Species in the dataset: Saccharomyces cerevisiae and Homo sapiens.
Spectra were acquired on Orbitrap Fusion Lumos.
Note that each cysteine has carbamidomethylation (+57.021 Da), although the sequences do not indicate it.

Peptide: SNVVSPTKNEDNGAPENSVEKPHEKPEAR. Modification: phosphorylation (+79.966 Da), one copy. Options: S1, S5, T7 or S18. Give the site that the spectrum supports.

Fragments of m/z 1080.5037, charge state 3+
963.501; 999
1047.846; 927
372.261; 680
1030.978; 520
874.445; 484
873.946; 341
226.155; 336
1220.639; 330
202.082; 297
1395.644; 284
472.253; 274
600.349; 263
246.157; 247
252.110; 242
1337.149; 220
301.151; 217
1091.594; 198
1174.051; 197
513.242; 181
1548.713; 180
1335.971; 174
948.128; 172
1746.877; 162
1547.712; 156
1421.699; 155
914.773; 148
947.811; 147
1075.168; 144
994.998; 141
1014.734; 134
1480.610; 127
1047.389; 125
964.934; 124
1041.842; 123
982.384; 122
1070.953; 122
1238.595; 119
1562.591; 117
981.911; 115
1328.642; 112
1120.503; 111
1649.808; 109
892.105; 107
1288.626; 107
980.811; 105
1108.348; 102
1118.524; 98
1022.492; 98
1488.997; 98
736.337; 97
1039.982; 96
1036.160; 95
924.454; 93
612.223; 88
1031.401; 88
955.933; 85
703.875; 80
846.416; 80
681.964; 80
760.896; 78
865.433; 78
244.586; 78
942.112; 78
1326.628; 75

The modification sits at S5, so the peptide is SNVVS[Phospho]PTKNEDNGAPENSVEKPHEKPEAR. Ion(s) y23++ at 1288.626 and y24++ at 1337.149: match for S5, no match for T7. S5 fits b2+ at 202.082 and b3+ at 301.151; the alternative, S1, fails to. ion(s): y15++ at 873.946, y21++ at 1174.051 and y24++ at 1337.149 | fits: S5 | does not fit: S18.

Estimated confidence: 0.98
Interpreted peaks:
y2+ +AR 246.16
y4+ +PE 472.25
y5+ +K 600.35
y8+ +PHE 963.50
y9+ +K 1091.59
y10+ +E 1220.64
y12++ +SV 703.88
y13++ +N 760.90
y15+ +PE 1746.88
y15++ 873.95
y18++ +NGA 995.00
y21++ +NED 1174.05
y23++ +TK 1288.63
y24++ +P 1337.15
b2+ +SN 202.08
b3+ +V 301.15
y15-NH3++ 865.43
y24-NH3++ 1328.64
b14-H3PO4+ 1395.64
precursor-H3PO4+++ 1047.85
int KP 226.16
y15++ iso1 874.45